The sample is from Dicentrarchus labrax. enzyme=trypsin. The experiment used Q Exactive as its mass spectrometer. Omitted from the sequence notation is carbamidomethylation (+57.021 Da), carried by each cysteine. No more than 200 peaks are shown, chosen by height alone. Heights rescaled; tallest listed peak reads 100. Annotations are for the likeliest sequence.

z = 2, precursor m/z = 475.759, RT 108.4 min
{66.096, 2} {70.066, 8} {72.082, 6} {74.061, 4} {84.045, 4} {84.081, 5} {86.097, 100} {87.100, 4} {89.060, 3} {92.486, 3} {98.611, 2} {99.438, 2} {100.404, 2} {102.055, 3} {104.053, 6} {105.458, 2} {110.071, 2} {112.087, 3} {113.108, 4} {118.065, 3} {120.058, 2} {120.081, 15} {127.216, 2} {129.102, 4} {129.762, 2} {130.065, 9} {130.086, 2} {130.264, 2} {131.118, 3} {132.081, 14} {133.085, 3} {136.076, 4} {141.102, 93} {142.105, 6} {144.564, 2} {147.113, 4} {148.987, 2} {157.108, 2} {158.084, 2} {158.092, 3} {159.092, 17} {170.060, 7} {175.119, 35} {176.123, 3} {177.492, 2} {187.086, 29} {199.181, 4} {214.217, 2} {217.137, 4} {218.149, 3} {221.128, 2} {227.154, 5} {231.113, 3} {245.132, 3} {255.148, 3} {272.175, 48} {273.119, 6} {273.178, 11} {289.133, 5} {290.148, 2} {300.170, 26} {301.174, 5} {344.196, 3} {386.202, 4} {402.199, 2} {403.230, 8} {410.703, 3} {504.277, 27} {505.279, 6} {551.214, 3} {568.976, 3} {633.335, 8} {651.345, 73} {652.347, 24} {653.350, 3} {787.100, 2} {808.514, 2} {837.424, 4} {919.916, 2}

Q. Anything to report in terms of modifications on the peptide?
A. No, none to report.

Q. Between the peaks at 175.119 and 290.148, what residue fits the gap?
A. The gap equals 115.029 and corresponds to aspartate (D), which has a residue mass of 115.027.

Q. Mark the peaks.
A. 74.061 -> T immonium, 86.097 -> L/I immonium, 87.100 -> L/I immonium iso1, 112.087 -> R-NH3 immonium, 120.081 -> F immonium, 157.108 -> y1-H2O, 158.092 -> y1-NH3, 159.092 -> W immonium, 175.119 -> y1, 176.123 -> y1 iso1, 272.175 -> a2, 273.119 -> y2-NH3, 273.178 -> a2 iso1, 290.148 -> y2, 300.170 -> b2, 301.174 -> b2 iso1, 386.202 -> y3-NH3, 403.230 -> y3, 410.703 -> y6-NH3^2+, 504.277 -> y4, 505.279 -> y4 iso1, 633.335 -> y5-H2O, 651.345 -> y5, 652.347 -> y5 iso1, 653.350 -> y5 iso2, 837.424 -> y6

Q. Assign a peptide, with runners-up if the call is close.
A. LWFTLDR, probability 99%

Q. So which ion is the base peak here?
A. m/z 86.097 is due to L/I immonium, that is, the immonium ion of leucine or isoleucine.

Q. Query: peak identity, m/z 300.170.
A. The identity of the m/z 300.170 peak is b2: the first 2 residues (LW), charge 1+.